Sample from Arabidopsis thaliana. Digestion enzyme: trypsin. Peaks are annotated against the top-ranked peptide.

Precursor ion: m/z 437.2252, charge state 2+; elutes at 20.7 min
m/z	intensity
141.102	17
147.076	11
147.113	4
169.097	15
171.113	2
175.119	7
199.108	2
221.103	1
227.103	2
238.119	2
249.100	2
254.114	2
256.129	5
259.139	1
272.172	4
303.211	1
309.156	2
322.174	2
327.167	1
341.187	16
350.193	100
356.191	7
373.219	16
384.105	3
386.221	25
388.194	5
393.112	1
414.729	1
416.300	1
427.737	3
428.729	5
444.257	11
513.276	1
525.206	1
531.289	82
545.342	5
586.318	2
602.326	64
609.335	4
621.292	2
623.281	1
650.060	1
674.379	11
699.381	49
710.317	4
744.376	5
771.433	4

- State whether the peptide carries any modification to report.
  No.

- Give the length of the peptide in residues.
  9 residues in total.

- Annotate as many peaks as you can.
  141.10 PA-CO internal | 147.08 a2 | 169.10 PA internal | 171.11 PT-CO internal | 175.12 y1 | 199.11 PT internal | 238.12 SPA-H2O internal | 254.11 b3-H2O | 256.13 SPA internal | 259.14 y2-NH3 | 327.17 PASA internal | 341.19 y7-H2O^2+ | 350.19 y7^2+ | 356.19 y3-NH3 | 373.22 y3 | 444.26 y4 | 513.28 y5-H2O | 531.29 y5 | 602.33 y6 | 699.38 y7

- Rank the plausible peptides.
  SSPASAPTR
Confidence in the match: 0.99

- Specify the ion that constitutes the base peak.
  Ion y7^2+ is the peak at m/z 350.193: the last 7 residues (PASAPTR), charge 2+.

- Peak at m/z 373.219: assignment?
  m/z 373.219 is labelled y3, which refers to the last 3 residues (PTR), charge 1+.

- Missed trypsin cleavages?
  None were missed.